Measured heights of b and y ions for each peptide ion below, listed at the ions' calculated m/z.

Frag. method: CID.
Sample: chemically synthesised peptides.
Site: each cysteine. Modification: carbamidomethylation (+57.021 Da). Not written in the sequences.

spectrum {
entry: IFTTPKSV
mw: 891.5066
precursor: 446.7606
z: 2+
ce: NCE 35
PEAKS
> 205.118 20 [y2],
> 261.160 440 [b2],
> 362.207 60 [b3],
> 388.221 20 [b7(2+)],
> 390.219 10 [y7(2+)],
> 430.266 120 [y4],
> 463.255 20 [b4],
> 531.314 100 [y5],
> 632.361 999 [y6],
> 688.403 20 [b6],
> 775.435 30 [b7],
> 779.430 40 [y7]
}

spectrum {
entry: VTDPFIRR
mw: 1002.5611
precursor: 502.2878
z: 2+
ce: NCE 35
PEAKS
> 175.119 30 [y1],
> 344.716 999 [y5(2+)],
> 402.230 20 [y6(2+)],
> 444.304 30 [y3],
> 452.754 20 [y7(2+)],
> 829.457 20 [b7]
}

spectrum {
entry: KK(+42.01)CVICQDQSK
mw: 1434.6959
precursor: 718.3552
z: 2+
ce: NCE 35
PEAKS
> 234.145 50 [y2],
> 299.208 140 [b2],
> 362.203 160 [y3],
> 383.163 10 [y6(2+)],
> 416.214 40 [b6(2+)],
> 459.238 130 [b3],
> 477.230 150 [y4],
> 480.244 30 [b7(2+)],
> 489.240 40 [y8(2+)],
> 537.757 50 [b8(2+)],
> 558.307 80 [b4],
> 601.786 30 [b9(2+)],
> 605.289 180 [y5],
> 645.302 140 [b10(2+)],
> 654.308 999 [y10(2+)],
> 671.391 470 [b5],
> 765.320 679 [y6],
> 831.422 100 [b6],
> 878.404 380 [y7],
> 959.480 130 [b7],
> 977.472 290 [y8],
> 1074.507 609 [b8],
> 1137.503 769 [y9],
> 1202.566 90 [b9],
> 1289.598 120 [b10],
> 1307.608 290 [y10]
}

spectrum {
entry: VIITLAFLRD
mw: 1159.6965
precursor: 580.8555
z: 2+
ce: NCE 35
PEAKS
> 213.160 30 [b2],
> 290.146 40 [y2],
> 326.244 20 [b3],
> 403.230 40 [y3],
> 427.292 30 [b4],
> 474.779 50 [y8(2+)],
> 514.337 999 [b9(2+)],
> 531.321 20 [y9(2+)],
> 540.376 80 [b5],
> 550.298 150 [y4],
> 611.413 70 [b6],
> 621.336 150 [y5],
> 734.420 40 [y6],
> 758.481 30 [b7],
> 835.467 70 [y7],
> 871.565 40 [b8],
> 948.551 100 [y8]
}

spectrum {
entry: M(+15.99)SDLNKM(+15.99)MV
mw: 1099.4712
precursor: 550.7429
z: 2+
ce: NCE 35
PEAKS
> 235.075 60 [b2],
> 249.127 140 [y2],
> 350.102 60 [b3],
> 353.165 20 [b6(2+)],
> 376.196 30 [y6(2+)],
> 396.162 90 [y3],
> 426.683 290 [b7(2+)],
> 433.709 140 [y7(2+)],
> 463.186 70 [b4],
> 477.225 30 [y8(2+)],
> 492.203 999 [b8(2+)],
> 524.257 140 [y4],
> 577.229 60 [b5],
> 638.300 90 [y5],
> 705.324 120 [b6],
> 751.384 70 [y6],
> 852.359 370 [b7],
> 866.411 60 [y7],
> 983.399 70 [b8]
}

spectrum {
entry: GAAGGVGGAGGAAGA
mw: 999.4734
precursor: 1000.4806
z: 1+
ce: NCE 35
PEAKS
> 314.146 20 [b5],
> 413.214 20 [b6],
> 470.236 20 [b7],
> 474.231 40 [y7],
> 527.257 30 [b8],
> 531.252 160 [y8],
> 588.274 290 [y9],
> 598.294 110 [b9],
> 655.316 130 [b10],
> 687.342 90 [y10],
> 712.337 110 [b11],
> 744.363 340 [y11],
> 783.374 450 [b12],
> 854.411 999 [b13],
> 872.422 20 [y13],
> 911.433 430 [b14],
> 943.459 20 [y14]
}